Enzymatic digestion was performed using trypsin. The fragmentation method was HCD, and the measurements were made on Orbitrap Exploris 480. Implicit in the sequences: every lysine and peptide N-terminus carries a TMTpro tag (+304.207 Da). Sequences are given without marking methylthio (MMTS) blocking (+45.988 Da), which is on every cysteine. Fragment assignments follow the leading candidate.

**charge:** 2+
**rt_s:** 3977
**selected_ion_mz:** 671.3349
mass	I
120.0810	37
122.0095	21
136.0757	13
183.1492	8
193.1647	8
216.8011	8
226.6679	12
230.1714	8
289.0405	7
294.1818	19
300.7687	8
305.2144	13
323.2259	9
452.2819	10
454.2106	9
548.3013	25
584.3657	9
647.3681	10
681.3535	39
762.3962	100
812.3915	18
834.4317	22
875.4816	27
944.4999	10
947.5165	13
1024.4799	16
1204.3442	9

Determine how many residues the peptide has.
Residue count: 9.

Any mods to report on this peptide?
No, there is none to report.

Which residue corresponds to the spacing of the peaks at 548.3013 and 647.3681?
A gap of 99.0668 fits valine (V), residue mass 99.0684.

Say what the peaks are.
b(2) +QD 548.3013, b(3) +V 647.3681, b(4) +D 762.3962, b(5) +L 875.4816, b(6) +C 1024.4799, tag ion 305.2144

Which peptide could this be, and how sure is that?
* QDVDLCLVS, very high

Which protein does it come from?
Microtubule-associated protein 1B (MAP1B, P46821), residues 2078 to 2086.

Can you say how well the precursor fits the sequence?
The calculated m/z is 671.3393, so the error is -6.6 ppm.